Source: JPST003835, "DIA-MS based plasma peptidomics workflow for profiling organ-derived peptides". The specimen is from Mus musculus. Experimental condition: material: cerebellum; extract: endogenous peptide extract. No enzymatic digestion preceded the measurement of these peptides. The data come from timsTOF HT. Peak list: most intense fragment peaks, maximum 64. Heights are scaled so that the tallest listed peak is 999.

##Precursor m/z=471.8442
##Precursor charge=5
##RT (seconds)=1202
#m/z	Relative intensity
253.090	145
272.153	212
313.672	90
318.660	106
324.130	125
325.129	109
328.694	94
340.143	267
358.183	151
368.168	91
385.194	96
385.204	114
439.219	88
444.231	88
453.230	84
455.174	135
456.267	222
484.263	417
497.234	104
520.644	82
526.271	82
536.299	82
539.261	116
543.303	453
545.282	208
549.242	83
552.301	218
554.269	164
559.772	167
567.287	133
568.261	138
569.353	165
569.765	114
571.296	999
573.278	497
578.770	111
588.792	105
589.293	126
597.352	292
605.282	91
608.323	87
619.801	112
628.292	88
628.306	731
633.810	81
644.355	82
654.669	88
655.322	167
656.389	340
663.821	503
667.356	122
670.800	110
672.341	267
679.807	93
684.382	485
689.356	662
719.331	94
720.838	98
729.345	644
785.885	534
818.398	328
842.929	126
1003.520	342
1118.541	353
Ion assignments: 324.130 -> internal-AHD | 340.143 -> internal-MAH | 358.183 -> internal-SNR | 385.194 -> internal-NRN | 453.230 -> internal-LMAH | 455.174 -> internal-MAHD | 484.263 -> internal-NRNV | 545.282 -> a5 | 552.301 -> y4 | 559.772 -> y9^2+ | 573.278 -> b5 | 619.801 -> y10-NH3^2+ | 628.306 -> y10^2+ | 655.322 -> b6-NH3 | 663.821 -> y11^2+ | 672.341 -> b6 | 689.356 -> y5 | 720.838 -> y12-NH3^2+ | 729.345 -> y12^2+ | 785.885 -> y13^2+ | 818.398 -> y6 | 1003.520 -> y8 | 1118.541 -> y9
Likeliest peptide: TSNRNVILMAHDGKEHRFMV [confident]
PTMs: none
Calculated monoisotopic mass: 2354.1736 Da
Precursor error: +4.7 ppm
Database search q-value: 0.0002
From protein: WD repeat-containing protein 7 (Wdr7, Q920I9)
Species: Mus musculus
Order not shown by the fragments: T1-N5, G13-K14, R17-V20